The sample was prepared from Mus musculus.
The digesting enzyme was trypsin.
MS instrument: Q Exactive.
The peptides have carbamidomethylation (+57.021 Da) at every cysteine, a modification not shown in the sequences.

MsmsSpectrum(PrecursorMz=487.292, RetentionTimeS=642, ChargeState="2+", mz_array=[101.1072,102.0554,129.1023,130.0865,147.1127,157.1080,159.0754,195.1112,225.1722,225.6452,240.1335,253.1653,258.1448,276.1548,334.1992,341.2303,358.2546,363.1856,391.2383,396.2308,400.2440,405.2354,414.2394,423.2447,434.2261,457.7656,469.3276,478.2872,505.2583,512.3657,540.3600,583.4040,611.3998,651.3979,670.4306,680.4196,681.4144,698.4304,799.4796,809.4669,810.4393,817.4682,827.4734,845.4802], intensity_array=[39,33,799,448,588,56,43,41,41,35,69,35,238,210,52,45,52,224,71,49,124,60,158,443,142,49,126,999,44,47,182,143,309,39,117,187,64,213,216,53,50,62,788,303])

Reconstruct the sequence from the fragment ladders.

Neutral mass 972.569 Da (precursor m/z 487.292, 2+).

y ladder, starting at 19.018 for water plus a proton, read from the C-terminus:
y1 147.1127: +128.0949 = K
y2 276.1548: +129.0421 = E
y3 363.1856: +87.0308 = S
y4 434.2261: +71.0405 = A
y5 505.2583: +71.0322 = A
y(n) 817.4682: +312.2099 = a gap consistent with R + R
How far from the last y ion to MH+? 156.11 = R

In the b series, reading runs from the N-terminus and begins at a proton (1.007):
b(n) 341.2303: +340.2230 = unidentified residues
b(n) 469.3276: +128.0973 = K
b(n) 540.3600: +71.0324 = A
b(n) 611.3998: +71.0398 = A
b(n) 698.4304: +87.0306 = S
b(n) 827.4734: +129.0430 = E
Delta (MH+ - H2O - last b): 128.09 = K

Given the precursor mass, the b ion at 341.2303 and the y ion at 817.4682 break bonds that are 184.11 apart: a gap that may be A + L/I (this step gives no order)

Sequence with mass gaps: R<184.11>KAASEK.

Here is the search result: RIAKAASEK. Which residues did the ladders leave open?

184.11 = IA (calculated 184.121)
Calculated mass 972.572 Da; observed 972.569 Da.

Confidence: 99%
Annotated peaks: 101.1072 K immonium | 102.0554 E immonium | 129.1023 y1-H2O | 130.0865 y1-NH3 | 147.1127 y1 | 159.0754 int(AS) | 253.1653 b2-NH3 | 258.1448 y2-H2O | 276.1548 y2 | 341.2303 b3 | 363.1856 y3 | 400.2440 y8-H2O^2+ | 405.2354 b8-H2O^2+ | 414.2394 b8^2+ | 434.2261 y4 | 469.3276 b4 | 478.2872 precursor-H2O^2+ | 505.2583 y5 | 512.3657 a5 | 540.3600 b5 | 583.4040 a6 | 611.3998 b6 | 670.4306 a7 | 680.4196 b7-H2O | 681.4144 b7-NH3 | 698.4304 b7 | 799.4796 y8-H2O | 809.4669 b8-H2O | 810.4393 b8-NH3 | 817.4682 y8 | 827.4734 b8